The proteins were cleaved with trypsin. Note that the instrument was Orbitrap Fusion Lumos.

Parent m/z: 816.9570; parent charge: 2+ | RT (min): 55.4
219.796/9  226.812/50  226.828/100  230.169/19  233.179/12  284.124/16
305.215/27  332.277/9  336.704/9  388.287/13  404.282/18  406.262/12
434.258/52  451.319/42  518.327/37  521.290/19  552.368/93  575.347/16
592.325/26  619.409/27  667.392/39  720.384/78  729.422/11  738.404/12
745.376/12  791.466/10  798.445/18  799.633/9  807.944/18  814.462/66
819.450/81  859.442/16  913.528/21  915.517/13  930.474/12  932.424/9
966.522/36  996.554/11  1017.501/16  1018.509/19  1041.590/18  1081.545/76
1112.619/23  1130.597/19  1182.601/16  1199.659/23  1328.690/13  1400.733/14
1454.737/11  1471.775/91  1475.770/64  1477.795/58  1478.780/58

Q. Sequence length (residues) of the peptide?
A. The peptide is 9 residues long.

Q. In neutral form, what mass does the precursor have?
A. By the relation M = (m/z − 1.00728) × 2, M is 1631.899 Da.

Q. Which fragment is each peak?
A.
ion	m/z
intact tag	305.22
a1	406.26
b1	434.26
y1	451.32
b2	521.29
y2	552.37
b3	592.33
y3	667.39
b4	720.38
precursor-H2O++	807.94
y4	814.46
b5	819.45
y5	913.53
b6	966.52
y6	1041.59
b7	1081.55
y7	1112.62
b8	1182.60
y8	1199.66

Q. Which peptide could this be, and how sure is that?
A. [TMTpro]-ESAQVFDTK[TMTpro]
Confidence: confident, 99%
Looks chimeric with: [TMTpro]-VNPGGSVSDTVISAGGGQSLQGR [z=3] - b2 518.33, b5 729.42, y9 859.44, b7 915.52, y10 930.47, y11 1017.50, y12 1130.60